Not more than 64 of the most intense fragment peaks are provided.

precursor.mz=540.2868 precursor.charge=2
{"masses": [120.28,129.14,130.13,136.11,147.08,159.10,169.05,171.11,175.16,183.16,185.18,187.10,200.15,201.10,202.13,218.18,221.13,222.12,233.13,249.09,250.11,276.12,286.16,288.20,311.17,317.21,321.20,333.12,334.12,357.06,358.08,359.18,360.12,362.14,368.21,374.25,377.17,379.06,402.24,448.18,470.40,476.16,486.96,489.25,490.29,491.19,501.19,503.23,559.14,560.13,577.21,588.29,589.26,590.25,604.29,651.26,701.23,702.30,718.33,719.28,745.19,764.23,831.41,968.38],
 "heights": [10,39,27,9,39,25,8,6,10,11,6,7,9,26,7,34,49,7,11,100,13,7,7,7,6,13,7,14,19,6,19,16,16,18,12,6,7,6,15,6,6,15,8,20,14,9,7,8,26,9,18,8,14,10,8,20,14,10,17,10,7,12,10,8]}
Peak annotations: 147.08 -> y(1); 218.18 -> y(2); 317.21 -> y(3); 503.23 -> y(4); 604.29 -> y(5); 718.33 -> y(6); 831.41 -> y(7); 968.38 -> y(8); 249.09 -> b(2); 362.14 -> b(3); 476.16 -> b(4); 577.21 -> b(5); 129.14 -> y(1)-18; 200.15 -> y(2)-18; 201.10 -> y(2)-17; 559.14 -> b(5)-18; 745.19 -> b(6)-18; 221.13 -> a(2); 334.12 -> a(3); 448.18 -> a(4); 159.10 -> W immonium; 560.13 -> b(5)-18+i; 719.28 -> y(6)+i
Suggested sequence: (-nh3)-QHINTWVAK, firm
PTMs: ammonia loss on the N-terminus | Elemental formula: C50H74N14O13 | Theoretical neutral mass: 1078.5560 Da | Precursor error: +2.8 ppm | Bond coverage: 8 of 8 | Protein's organism: Mus musculus | Order taken from the database: none

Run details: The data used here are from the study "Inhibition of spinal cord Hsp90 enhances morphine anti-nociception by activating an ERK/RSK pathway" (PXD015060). The sample was prepared from Mus musculus. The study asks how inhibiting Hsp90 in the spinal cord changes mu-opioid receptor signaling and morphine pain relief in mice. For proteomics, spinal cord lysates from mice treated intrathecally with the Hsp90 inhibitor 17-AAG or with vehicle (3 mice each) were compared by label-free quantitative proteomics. Recorded for this sample: material: spinal cord lysate; extract: SDS-PAGE gel slice, in-gel trypsin digest. Mass spectrometer: Orbitrap Fusion Lumos. Fragment m/z values are accurate only to about 0.5.